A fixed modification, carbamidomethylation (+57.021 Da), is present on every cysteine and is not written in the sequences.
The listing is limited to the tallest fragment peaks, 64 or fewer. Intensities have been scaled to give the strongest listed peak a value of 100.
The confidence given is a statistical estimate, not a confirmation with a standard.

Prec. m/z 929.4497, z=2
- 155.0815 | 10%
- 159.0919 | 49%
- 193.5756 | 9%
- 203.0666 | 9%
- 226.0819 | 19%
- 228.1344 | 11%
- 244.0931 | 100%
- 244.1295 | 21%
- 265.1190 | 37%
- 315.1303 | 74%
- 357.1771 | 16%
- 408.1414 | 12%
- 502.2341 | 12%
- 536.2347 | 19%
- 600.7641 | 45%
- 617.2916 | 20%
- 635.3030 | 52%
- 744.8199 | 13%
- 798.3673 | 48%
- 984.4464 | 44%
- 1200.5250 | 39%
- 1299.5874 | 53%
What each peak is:
408.1414	b3
536.2347	b4
635.3030	b5
798.3673	b6
984.4464	b7
1200.5250	b9
600.7641	b9++
1299.5874	b10
617.2916	b5-H2O
265.1190	a2
226.0819	internal NE-H2O
228.1344	internal IN
244.0931	internal NE
244.1295	internal DK
315.1303	internal NEA
357.1771	internal INE
159.0919	imm. W
Ranking:
#1 YEDKVYWTDVINEAI	99%
Modified residues: none
Formula: C86H124N18O28
Theoretical neutral mass: 1856.8832 Da
Precursor mass error: +0.9 ppm
Matched intensity: 93%
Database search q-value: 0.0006
Source protein: Low-density lipoprotein receptor (Ldlr, P35951)
Location: 614-628
Neutral mass: 1856.885 Da

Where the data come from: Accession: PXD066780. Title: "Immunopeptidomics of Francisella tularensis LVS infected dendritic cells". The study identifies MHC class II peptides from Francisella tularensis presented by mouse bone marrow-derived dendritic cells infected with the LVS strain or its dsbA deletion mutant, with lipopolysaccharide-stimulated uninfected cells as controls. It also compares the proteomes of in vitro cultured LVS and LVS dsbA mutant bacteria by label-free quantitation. Sample preparation did not include digestion with a protease. Mass spectrometer used: Q Exactive.